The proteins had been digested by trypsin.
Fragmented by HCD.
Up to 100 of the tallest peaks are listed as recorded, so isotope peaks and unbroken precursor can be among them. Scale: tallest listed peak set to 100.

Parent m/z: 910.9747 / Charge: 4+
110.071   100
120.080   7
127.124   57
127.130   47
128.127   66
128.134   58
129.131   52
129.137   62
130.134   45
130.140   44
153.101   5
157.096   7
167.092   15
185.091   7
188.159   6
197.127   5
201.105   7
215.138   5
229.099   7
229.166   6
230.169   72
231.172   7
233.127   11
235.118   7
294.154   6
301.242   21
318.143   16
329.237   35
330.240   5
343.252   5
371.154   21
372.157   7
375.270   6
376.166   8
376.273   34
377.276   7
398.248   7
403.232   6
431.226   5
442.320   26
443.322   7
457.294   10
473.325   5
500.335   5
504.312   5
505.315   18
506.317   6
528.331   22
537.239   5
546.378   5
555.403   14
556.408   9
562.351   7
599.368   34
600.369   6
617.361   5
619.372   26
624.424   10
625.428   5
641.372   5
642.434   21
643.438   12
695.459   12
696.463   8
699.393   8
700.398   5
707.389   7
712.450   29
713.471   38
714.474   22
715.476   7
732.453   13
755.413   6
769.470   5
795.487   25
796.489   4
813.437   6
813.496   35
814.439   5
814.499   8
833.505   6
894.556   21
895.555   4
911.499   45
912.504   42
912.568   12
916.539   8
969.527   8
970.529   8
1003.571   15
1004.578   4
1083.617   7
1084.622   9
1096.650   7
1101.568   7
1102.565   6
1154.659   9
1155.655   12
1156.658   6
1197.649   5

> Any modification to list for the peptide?
Yes. Reportable: a TMT 6/10/11-plex tag on the N-terminus, carbamidomethylation on C19, oxidation on M24 and a TMT 6/10/11-plex tag on K29.

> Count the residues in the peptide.
The peptide is 29 residues long.

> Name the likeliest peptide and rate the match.
(+229.16)-VQAALTVPSHPYGITLLNC(+57.02)DGHSM(+15.99)TLGWK(+229.16)
How sure: almost certain, 99%

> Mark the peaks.
110.071 imm. H, 127.124 tag reporter, 127.130 tag reporter, 128.127 tag reporter, 128.134 tag reporter, 129.131 tag reporter, 129.137 tag reporter, 130.134 tag reporter, 130.140 tag reporter, 157.096 internal PS-CO, 185.091 internal PS, 197.127 internal VP, 215.138 internal LT, 230.169 cleaved tag, 231.172 cleaved tag+i, 235.118 internal HP, 301.242 a1, 318.143 internal PYG, 329.237 b1, 330.240 b1+i, 376.273 y1, 377.276 y1+i, 431.226 internal PYGI, 457.294 b2, 500.335 a3, 528.331 b3, 562.351 y2, 599.368 b4, 600.369 b4+i, 617.361 b10²⁺, 619.372 y3, 712.450 b5, 732.453 y4, 795.487 b6-H2O, 796.489 b6-H2O+i, 813.496 b6, 814.499 b6+i, 833.505 y5, 894.556 b7-H2O, 895.555 b7-H2O+i, 916.539 y6-CH4SO, 1003.571 y7-CH4SO, 1004.578 y7-CH4SO+i, 1096.650 b9, 1197.649 y9-CH4SO

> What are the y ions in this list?
y1, y2, y3, y4 and y5.

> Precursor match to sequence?
Since the calculated m/z is 910.9810, the error works out to -6.9 ppm.

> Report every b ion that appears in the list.
b1, b2, b3, b4, b5, b6, b9 and b10.

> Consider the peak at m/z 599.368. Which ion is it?
What appears at m/z 599.368 is b4, namely the first 4 residues (VQAA), charge 1+.